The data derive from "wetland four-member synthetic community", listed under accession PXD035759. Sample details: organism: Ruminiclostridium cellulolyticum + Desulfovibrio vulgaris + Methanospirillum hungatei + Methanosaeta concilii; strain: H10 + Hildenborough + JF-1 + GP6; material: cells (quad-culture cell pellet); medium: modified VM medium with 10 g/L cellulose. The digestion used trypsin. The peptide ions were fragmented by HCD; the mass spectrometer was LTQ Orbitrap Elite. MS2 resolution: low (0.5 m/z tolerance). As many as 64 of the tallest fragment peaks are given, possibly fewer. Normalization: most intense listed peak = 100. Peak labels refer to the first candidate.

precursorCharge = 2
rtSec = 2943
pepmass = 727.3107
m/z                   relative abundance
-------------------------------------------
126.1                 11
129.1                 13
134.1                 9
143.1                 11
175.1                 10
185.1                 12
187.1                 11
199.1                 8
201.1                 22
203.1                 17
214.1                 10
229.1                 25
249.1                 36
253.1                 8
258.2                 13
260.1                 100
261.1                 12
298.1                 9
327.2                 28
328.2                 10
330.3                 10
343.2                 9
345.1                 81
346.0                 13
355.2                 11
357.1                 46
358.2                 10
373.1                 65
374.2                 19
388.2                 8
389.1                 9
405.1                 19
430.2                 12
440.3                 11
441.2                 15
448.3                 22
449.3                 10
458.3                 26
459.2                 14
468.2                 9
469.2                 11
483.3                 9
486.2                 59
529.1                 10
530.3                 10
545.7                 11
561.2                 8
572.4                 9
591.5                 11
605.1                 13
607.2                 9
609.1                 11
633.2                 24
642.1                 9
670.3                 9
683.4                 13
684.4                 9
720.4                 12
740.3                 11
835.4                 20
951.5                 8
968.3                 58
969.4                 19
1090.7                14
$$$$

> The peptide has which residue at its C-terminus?
That is aspartate (D).

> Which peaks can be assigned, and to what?
134.1 (y1+ +D) | 249.1 (y2+ +D) | 740.3 (y6+) | 968.3 (y8+ +PM) | 203.1 (b2+ +SD) | 260.1 (b3+ +G) | 373.1 (b4+ +I) | 486.2 (b5+ +I) | 185.1 (b2-H2O+) | 355.2 (b4-H2O+) | 468.2 (b5-H2O+) | 175.1 (a2+) | 345.1 (a4+) | 458.3 (a5+) | 374.2 (b4+ 13C) | 969.4 (y8+ 13C)

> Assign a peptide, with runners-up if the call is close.
SDGIIPMQEFSDD - high, 99%

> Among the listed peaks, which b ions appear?
b2, b3, b4 and b5.

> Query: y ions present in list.
y1, y2, y6 and y8.

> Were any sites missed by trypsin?
Zero.

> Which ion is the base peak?
The m/z 260.1 peak is b3+, meaning the first 3 residues (SDG), charge 1+.